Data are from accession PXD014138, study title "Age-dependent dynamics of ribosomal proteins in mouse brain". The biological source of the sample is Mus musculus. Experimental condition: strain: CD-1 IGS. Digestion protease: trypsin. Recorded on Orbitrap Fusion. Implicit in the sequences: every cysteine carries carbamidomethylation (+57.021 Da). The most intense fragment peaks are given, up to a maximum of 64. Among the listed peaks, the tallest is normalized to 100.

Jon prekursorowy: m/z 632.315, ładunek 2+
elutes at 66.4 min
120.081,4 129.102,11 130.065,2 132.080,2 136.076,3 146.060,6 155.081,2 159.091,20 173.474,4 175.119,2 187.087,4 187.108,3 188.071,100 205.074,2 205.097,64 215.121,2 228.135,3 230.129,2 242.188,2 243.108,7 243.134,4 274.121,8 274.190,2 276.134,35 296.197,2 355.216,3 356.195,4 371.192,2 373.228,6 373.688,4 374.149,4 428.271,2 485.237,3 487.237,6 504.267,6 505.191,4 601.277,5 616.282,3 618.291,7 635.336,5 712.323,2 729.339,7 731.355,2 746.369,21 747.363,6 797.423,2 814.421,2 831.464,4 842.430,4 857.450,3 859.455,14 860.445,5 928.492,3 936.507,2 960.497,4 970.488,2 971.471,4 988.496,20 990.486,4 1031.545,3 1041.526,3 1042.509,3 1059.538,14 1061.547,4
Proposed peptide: KLMMNQLEAW
ID confidence: almost certain
Next best: -
Chemical formula: C56H90N14O15S2
Source protein: Mitochondrial ornithine transporter 1 (Slc25a15, Q9WVD5)
Ions assigned: 205.097 y1, 276.134 y2, 242.188 b2, 373.228 b3, 504.267 b4, 746.369 b6, 373.688 b6++, 859.455 b7, 988.496 b8, 1059.538 b9, 187.087 y1-H2O, 355.216 b3-H2O, 487.237 b4-NH3, 601.277 b5-NH3, 729.339 b6-NH3, 842.430 b7-NH3, 970.488 b8-H2O, 971.471 b8-NH3, 1041.526 b9-H2O, 1042.509 b9-NH3, 831.464 a7, 960.497 a8, 1031.545 a9, 243.108 internal NQ, 243.134 internal LE, 356.195 internal NQL, 371.192 internal QLE, 374.149 internal MNQ, 485.237 internal NQLE, 505.191 internal MMNQ, 159.091 imm W